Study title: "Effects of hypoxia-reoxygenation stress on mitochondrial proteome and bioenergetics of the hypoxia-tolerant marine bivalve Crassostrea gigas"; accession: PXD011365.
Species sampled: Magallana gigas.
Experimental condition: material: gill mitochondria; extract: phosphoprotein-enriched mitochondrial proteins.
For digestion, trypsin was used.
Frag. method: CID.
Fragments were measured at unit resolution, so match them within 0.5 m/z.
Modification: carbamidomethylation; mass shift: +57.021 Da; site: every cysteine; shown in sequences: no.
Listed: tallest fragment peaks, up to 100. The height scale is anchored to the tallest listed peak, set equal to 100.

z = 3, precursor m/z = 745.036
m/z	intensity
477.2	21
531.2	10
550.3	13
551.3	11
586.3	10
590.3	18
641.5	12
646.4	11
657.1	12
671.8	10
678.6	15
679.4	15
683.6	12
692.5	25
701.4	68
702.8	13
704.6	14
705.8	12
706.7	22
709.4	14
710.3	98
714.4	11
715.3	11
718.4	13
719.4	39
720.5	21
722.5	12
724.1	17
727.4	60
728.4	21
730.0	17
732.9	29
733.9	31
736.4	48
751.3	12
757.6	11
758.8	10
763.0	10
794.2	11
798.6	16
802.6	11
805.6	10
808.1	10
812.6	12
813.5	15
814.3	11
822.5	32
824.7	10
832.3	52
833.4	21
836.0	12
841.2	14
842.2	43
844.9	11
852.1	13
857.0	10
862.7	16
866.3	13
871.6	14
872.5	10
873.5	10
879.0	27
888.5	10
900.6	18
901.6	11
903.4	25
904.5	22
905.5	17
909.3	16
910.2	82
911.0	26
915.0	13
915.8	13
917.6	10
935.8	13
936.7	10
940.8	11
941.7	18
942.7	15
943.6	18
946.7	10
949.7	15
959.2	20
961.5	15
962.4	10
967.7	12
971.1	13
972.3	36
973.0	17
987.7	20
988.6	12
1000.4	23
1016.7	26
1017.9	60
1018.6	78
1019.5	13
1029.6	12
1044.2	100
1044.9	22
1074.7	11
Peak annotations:
b(20)^2 1044.2
y(12)^2 or b(14)^2 701.4
y(7) or b(9) 832.3
y(6) 719.4
b(16)^2 822.5
b(17)^2 879.0
y(8) 903.4
y(6)+i 720.5
y(4) 477.2
y(18)^2 or b(19)^2 987.7
y(17)^2 or b(18)^2 959.2
y(5) 590.3
b(10) 961.5
y(15)^2 852.1
b(7) 646.4
b(6) 531.2
b(10)+i 962.4
Proposed sequence: DGSGTIDVSELQQALELCGLK
Certainty: 0.99
Chemical formula: C93H157N25O36S
Calculated mass: 2232.0944 Da
Matched intensity: 24%
Cleavages seen: 8 of 20
Observed mass: 2232.086 Da